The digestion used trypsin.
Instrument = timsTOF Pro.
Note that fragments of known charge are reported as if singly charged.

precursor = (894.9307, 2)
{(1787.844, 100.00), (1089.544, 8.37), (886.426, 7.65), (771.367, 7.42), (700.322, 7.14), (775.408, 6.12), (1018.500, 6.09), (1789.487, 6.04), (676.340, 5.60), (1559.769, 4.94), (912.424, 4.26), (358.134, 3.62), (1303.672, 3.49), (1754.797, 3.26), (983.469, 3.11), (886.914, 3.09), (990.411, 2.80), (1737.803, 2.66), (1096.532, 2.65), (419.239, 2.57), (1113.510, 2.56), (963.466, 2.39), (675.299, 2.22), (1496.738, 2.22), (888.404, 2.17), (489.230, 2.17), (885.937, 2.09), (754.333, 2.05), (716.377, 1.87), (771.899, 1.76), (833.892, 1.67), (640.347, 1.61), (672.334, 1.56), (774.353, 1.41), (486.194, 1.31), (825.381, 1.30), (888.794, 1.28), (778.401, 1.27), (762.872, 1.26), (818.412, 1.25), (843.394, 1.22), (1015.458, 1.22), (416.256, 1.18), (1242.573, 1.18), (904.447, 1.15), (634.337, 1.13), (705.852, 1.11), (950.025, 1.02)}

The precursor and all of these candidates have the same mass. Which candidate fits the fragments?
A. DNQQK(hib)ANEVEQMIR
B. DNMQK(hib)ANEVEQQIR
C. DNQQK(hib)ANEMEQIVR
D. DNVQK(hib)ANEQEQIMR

DNQQK(hib)ANEVEQMIR, choice A. The b and y ions that match come to 15 for A, 4 for B, 11 for C and 5 for D.

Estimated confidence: 0.90
Ions assigned: 358.134 is b3 | 419.239 is y3 | 486.194 is b4 | 676.340 is y5 | 700.322 is b5 | 716.377 is y11²⁺ | 754.333 is b6-NH3 | 771.367 is b6 | 775.408 is y6 | 885.937 is precursor-H2O²⁺ | 886.426 is precursor-NH3²⁺ | 904.447 is y7 | 1018.500 is y8 | 1089.544 is y9 | 1113.510 is b9 | 1242.573 is b10 | 1303.672 is y10 | 1559.769 is y12